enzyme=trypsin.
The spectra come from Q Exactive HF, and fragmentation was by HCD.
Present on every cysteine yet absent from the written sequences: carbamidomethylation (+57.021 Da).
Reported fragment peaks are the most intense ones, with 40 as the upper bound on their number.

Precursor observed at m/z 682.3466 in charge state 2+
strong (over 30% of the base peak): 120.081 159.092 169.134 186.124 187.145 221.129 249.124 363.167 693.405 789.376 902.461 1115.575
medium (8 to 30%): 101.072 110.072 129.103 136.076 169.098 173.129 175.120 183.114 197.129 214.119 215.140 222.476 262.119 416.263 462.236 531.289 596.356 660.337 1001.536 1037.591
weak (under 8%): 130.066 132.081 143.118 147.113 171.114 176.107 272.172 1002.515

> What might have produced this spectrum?
1. TFNVIEEDLQR (99%)

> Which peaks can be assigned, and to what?
immonium Q (101.072) | immonium F (120.081) | y1 (175.120) | NV-CO internal (186.124) | NV internal (214.119) | a2 (221.129) | b2 (249.124) | FN internal (262.119) | b3 (363.167) | y3 (416.263) | b4 (462.236) | y4 (531.289) | y5 (660.337) | y6 (789.376) | y7 (902.461) | y8 (1001.536) | y9 (1115.575)

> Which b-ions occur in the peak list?
b2, b3 and b4.

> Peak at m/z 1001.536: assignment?
m/z 1001.536, ion y8, the last 8 residues (VIEEDLQR), charge 1+.